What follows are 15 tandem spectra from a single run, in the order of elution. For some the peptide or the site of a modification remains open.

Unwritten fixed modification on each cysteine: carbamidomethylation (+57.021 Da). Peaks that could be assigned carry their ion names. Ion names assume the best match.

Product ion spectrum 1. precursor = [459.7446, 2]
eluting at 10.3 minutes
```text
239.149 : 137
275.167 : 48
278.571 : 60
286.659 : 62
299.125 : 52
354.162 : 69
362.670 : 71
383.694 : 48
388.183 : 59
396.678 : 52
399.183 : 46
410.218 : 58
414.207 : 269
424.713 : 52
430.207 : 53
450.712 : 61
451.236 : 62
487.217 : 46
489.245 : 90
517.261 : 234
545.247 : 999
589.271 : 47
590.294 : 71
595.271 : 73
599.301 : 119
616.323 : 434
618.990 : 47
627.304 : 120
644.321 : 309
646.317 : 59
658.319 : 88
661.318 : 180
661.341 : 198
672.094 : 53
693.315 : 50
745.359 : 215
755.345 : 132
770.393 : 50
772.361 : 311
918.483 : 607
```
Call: no reliable match
Neutral mass: 917.475 Da

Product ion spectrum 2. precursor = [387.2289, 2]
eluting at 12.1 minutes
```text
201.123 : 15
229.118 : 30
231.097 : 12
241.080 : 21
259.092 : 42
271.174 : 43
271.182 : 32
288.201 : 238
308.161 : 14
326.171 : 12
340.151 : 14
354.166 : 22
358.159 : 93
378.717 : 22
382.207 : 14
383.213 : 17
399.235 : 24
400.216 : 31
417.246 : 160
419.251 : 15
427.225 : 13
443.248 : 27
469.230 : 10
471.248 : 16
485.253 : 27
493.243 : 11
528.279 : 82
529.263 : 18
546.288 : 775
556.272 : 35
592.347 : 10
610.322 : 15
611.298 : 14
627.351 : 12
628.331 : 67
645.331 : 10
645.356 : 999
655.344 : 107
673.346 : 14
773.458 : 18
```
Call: no peptide assigned
Neutral mass: 772.443 Da

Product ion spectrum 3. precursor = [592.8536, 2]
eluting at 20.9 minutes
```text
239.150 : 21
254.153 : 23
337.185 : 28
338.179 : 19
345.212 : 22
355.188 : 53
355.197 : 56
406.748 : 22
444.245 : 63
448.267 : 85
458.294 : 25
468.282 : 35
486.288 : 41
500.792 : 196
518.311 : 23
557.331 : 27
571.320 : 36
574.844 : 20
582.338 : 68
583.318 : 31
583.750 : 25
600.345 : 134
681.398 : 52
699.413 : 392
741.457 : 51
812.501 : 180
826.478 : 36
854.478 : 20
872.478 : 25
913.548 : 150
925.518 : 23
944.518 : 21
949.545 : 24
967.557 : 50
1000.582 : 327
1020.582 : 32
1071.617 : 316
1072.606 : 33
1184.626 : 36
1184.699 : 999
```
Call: none found
Neutral mass: 1183.693 Da

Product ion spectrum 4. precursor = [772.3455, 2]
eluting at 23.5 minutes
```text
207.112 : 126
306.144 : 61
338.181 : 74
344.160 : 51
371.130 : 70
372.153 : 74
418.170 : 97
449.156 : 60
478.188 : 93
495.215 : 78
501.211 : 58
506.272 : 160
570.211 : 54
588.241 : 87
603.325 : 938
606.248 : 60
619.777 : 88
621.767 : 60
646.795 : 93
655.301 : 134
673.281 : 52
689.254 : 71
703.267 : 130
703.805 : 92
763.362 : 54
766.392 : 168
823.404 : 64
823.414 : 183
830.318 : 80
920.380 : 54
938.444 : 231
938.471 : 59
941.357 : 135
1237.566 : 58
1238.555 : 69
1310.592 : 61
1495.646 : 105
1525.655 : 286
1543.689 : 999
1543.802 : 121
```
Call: no reliable match
Neutral mass: 1542.676 Da
Some peaks fit a peptide that may have been co-isolated: YAAGDQNGYPPAYR (2+, m/z 771.85): 306.144 [b(3)], 338.181 [y(2)], 506.272 [y(4)], 603.325 [y(5)], 606.248 [b(6)], 766.392 [y(6)], 823.414 [y(7)], 1237.566 [y(11)]

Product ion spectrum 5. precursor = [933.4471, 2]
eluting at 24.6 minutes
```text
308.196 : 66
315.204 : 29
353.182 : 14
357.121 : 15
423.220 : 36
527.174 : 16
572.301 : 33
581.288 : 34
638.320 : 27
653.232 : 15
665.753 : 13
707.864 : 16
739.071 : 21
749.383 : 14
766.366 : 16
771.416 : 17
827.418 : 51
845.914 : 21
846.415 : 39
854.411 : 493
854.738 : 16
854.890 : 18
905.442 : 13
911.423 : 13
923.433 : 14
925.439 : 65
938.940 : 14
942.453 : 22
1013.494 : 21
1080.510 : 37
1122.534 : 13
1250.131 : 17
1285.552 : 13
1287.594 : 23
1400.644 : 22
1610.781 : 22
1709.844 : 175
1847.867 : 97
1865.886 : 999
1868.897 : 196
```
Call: unidentified
Neutral mass: 1864.880 Da

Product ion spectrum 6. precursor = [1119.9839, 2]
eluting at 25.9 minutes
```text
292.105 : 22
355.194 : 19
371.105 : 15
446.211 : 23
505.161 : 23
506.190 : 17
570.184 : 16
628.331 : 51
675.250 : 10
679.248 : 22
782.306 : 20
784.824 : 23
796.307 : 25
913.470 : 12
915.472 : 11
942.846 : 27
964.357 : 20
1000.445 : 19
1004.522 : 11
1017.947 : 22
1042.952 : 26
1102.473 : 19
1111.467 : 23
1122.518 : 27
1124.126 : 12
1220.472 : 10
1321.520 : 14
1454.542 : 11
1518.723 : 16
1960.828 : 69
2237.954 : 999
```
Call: unknown
Neutral mass: 2237.953 Da

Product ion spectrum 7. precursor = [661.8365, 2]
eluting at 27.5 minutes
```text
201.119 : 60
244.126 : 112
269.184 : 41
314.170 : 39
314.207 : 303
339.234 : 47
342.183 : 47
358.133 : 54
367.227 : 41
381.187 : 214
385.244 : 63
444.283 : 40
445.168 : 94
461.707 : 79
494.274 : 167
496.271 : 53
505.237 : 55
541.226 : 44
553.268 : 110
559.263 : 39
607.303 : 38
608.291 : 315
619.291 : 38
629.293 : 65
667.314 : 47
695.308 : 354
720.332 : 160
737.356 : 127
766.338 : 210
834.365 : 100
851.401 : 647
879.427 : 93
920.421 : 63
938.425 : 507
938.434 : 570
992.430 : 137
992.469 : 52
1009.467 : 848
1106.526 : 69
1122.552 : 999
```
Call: no reliable match
Neutral mass: 1321.658 Da

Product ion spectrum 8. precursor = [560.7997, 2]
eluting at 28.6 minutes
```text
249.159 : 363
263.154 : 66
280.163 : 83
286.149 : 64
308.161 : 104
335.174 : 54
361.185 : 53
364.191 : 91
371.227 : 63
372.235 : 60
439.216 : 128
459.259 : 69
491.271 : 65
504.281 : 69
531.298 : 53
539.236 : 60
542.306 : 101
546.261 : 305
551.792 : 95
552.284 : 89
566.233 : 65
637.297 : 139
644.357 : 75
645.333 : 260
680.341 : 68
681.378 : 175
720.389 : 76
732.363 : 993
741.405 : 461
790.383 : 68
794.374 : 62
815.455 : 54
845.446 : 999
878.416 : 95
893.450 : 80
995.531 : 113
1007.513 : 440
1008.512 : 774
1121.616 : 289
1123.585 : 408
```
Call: unknown
Neutral mass: 1119.585 Da
Some peaks fit a peptide that may have been co-isolated: LYLSVNEQR (2+, m/z 561.30): 546.261 [y(4)], 645.333 [y(5)], 732.363 [y(6)], 845.446 [y(7)], 1008.512 [y(8)]

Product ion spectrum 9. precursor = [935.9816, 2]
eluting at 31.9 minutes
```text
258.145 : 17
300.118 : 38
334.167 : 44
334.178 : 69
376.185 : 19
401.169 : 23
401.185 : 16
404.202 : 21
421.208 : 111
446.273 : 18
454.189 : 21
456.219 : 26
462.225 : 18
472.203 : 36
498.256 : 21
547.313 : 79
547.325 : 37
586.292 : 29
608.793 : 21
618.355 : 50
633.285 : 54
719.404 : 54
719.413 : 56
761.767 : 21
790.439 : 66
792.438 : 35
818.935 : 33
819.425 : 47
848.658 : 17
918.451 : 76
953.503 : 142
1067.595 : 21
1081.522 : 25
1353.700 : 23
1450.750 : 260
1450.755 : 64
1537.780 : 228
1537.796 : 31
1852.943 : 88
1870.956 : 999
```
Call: no reliable match
Neutral mass: 1869.949 Da

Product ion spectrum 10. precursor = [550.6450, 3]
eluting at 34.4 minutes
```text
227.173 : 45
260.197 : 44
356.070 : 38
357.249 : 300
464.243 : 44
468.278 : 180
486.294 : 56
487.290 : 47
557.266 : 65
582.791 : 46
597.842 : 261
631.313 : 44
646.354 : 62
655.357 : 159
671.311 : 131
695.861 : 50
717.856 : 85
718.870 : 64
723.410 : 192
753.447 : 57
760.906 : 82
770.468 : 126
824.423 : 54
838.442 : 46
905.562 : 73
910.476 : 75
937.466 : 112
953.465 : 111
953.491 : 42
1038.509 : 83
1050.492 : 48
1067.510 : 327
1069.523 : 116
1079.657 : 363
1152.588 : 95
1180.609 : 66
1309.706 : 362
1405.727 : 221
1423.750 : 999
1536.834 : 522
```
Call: no reliable match
Neutral mass: 1648.913 Da

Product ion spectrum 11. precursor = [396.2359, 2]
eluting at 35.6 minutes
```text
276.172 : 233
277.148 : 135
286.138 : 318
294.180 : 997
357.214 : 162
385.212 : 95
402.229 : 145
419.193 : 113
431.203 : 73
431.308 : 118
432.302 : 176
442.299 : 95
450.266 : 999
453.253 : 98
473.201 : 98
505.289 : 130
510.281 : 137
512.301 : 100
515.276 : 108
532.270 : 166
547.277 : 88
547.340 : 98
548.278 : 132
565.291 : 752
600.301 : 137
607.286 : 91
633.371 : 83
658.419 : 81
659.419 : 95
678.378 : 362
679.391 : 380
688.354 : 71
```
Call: no reliable match
Neutral mass: 790.457 Da

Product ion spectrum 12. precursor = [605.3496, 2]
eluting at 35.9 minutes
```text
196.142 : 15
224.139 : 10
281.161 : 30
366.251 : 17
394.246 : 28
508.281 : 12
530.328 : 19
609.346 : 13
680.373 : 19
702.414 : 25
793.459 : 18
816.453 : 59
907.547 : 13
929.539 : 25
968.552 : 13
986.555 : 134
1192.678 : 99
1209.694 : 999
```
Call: unidentified
Neutral mass: 1208.685 Da

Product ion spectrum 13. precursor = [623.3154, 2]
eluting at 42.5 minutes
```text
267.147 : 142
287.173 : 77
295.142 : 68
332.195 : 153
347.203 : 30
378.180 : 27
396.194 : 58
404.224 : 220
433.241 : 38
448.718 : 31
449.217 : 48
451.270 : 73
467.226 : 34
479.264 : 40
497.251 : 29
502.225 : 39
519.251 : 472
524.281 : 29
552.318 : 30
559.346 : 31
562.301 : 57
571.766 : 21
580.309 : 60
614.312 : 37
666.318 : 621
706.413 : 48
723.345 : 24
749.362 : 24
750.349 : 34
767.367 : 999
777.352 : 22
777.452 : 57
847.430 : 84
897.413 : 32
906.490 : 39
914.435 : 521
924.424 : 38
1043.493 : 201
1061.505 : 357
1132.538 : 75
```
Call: no confident match
Neutral mass: 1244.616 Da
Some peaks fit a peptide that may have been co-isolated: VVSHTPPELEAFDALIK (3+, m/z 622.67): 524.281 [b(5)], 559.346 [y(5)], 706.413 [y(6)], 777.452 [y(7)], 847.430 [b(8)], 906.490 [y(8)]

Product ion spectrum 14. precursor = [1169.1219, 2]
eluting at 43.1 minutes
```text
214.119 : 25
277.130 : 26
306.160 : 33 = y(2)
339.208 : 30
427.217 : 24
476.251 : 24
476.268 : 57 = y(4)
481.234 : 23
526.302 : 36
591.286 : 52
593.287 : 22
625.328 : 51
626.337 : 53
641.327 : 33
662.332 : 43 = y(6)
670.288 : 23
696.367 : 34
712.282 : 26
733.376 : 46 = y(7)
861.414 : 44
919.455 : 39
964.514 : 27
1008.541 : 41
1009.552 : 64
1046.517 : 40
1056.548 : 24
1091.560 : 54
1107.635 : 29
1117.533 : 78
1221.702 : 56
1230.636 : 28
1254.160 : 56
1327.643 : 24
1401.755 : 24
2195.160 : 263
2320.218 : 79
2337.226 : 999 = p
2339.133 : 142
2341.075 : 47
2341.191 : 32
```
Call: EAGARVLILGHTASDLAEGVAMR (tentative, 60%)
Neutral mass: 2336.229 Da

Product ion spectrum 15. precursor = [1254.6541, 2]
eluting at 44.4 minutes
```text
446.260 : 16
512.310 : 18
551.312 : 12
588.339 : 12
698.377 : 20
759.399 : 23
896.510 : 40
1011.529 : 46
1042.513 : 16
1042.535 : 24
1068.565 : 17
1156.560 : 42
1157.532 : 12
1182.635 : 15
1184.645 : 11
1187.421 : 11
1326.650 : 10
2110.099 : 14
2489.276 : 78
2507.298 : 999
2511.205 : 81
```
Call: unidentified
Neutral mass: 2507.294 Da

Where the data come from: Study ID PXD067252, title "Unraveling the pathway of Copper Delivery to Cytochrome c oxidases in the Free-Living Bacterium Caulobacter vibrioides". Source species: Caulobacter vibrioides NA1000. Conditions of this sample: strain: NA1000; material: whole cells. Protein cleavage by trypsin. Instrument = timsTOF Pro.